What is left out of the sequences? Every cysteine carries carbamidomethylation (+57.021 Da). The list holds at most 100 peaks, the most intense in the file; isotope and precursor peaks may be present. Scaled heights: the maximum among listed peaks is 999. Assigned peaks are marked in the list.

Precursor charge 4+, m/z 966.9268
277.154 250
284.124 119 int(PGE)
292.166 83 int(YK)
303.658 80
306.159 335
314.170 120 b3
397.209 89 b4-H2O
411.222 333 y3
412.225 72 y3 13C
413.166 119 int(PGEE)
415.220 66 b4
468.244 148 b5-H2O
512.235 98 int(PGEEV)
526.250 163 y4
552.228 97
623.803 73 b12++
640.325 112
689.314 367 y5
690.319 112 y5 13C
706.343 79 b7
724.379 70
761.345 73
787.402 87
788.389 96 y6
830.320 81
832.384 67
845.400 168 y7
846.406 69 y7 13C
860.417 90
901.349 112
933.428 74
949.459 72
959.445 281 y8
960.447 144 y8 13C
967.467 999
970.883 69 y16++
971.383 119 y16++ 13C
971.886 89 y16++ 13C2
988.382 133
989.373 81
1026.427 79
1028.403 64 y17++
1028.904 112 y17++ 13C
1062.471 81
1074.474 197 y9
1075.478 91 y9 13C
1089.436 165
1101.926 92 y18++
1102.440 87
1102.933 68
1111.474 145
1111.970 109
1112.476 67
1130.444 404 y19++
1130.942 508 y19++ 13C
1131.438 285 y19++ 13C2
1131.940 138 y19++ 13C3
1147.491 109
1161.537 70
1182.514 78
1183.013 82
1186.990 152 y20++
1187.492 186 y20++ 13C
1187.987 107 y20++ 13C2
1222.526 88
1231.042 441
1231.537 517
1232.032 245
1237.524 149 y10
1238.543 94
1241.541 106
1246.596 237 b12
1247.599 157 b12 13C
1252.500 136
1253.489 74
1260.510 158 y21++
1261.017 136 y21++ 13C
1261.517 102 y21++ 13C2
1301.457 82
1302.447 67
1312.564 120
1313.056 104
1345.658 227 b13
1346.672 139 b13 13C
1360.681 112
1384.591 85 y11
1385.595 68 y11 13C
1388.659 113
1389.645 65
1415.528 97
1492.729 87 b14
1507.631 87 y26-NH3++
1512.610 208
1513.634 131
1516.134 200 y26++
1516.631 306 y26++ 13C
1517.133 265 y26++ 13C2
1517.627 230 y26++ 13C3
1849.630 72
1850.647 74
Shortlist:
1. AIETAGYKPGEEVFLGFDCASSEFYDNGVYDYTK and a sodium ion in place of a proton (+21.982 Da), position not fixed by the fragments, 90%
Protein: Enolase (eno, Q8DTS9); Taxon: Streptococcus mutans

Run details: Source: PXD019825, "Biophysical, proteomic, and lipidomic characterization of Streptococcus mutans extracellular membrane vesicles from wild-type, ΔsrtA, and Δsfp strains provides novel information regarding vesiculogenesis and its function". The sample material stems from Streptococcus mutans serotype C. Sample conditions: material: cytoplasmic membrane; medium: Terleckyj defined medium; genotype: wild type. Proteins were proteolysed with trypsin. MS instrument: Q Exactive HF.